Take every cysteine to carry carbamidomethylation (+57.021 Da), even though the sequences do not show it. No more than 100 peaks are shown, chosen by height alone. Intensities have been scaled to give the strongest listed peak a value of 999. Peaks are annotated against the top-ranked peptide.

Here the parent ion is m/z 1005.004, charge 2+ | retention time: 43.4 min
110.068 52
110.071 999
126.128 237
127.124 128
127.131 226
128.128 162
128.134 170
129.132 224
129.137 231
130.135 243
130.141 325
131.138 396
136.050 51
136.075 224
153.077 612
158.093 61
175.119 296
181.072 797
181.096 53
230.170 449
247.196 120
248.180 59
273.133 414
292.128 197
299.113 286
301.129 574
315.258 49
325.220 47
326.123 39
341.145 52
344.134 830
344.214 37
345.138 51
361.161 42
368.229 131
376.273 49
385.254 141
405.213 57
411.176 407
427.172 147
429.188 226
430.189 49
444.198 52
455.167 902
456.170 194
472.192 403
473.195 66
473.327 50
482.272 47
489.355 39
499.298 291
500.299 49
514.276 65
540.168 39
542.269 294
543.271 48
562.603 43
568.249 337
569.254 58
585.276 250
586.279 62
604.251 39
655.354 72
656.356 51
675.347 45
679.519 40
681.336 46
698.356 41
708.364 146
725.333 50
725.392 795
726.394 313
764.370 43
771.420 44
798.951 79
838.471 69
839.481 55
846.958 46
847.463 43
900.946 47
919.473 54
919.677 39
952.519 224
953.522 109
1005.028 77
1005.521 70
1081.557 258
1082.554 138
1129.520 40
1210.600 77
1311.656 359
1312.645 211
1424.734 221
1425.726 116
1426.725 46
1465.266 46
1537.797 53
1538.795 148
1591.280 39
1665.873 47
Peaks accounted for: 175.119 = y1 +R | 385.254 = y3 +PL | 499.298 = y4 +N | 725.392 = y6 +PE | 838.471 = y7 +I | 952.519 = y8 +N | 1081.557 = y9 +E | 1210.600 = y10 +E | 1311.656 = y11 +T | 1424.734 = y12 +L | 1665.873 = y14 +QL | 181.072 = b1 +[+43.0058]-H | 344.134 = b2 +Y | 472.192 = b3 +Q | 585.276 = b4 +L | 698.356 = b5 +L | 158.093 = y1-17 | 368.229 = y3-17 | 482.272 = y4-17 | 708.364 = y6-17 | 326.123 = b2-18 | 455.167 = b3-17 | 568.249 = b4-17 | 681.336 = b5-17 | 153.077 = a1 | 444.198 = a3 | 292.128 = int YQ | 341.145 = int PEN | 405.213 = int YQL | 110.071 = imm(H) | 136.075 = imm(Y) | 345.138 = b2 isotope | 456.170 = b3-17 isotope | 473.195 = b3 isotope | 500.299 = y4 isotope | 569.254 = b4-17 isotope | 586.279 = b4 isotope | 726.394 = y6 isotope | 839.481 = y7 isotope | 953.522 = y8 isotope | 1082.554 = y9 isotope | 1425.726 = y12 isotope | 1426.725 = y12 2nd isotope
Candidates: {"[+43.0058]-HYQLLTEENIPENPLR": 0.99}
Elemental formula: C88H137N25O29 | Monoisotopic mass: 2008.0014 Da | Intensity explained: 58% | Protein match: Signal transducer and activator of transcription 2 (STAT2, P52630) | Protein positions: 647-662 | Taxon: Homo sapiens | Neutral mass: 2007.993 Da | Residues the ladder does not order: P11-E12, P14-L15

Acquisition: Sampled organism(s): Homo sapiens. The sample: strain: U1810; material: lung cancer cell line cells; time: 32 h after transfection; method: TMT-10plex, HiRIEF, Q Exactive. Digestion: trypsin. Frag. method: HCD.